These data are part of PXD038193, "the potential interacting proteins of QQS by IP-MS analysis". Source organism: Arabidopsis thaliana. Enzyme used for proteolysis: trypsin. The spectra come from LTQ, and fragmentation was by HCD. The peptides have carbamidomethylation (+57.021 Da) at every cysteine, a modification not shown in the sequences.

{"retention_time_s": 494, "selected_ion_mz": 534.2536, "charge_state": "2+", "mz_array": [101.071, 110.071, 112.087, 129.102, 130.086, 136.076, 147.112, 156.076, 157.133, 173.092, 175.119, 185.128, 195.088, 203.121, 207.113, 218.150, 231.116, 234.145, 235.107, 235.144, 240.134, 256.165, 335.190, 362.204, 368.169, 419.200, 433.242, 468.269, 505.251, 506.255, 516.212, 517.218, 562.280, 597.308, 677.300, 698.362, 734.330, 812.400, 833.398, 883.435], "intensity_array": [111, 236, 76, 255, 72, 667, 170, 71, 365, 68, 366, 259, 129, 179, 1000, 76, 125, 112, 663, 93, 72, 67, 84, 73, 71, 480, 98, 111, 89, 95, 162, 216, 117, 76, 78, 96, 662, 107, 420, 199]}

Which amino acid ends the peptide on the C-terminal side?
That is lysine (K).

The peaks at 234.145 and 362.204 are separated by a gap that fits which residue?
The separation is 128.059, consistent with glutamine (Q) at residue mass 128.059.

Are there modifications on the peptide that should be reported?
The answer is no.

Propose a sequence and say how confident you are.
#1 AYVGDEAQSK - almost certain

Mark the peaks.
- imm Q, 101.07
- y1-H2O, 129.10
- y1-NH3, 130.09
- imm Y, 136.08
- y1, 147.11
- a2, 207.11
- y2, 234.15
- b2, 235.11
- y3, 362.20
- y4, 433.24
- y5, 562.28
- y6, 677.30
- y7, 734.33
- y8, 833.40

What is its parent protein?
Actin-7 (ACT7, P53492), residues 54 to 63; the same sequence is also encoded elsewhere (other genes: 14).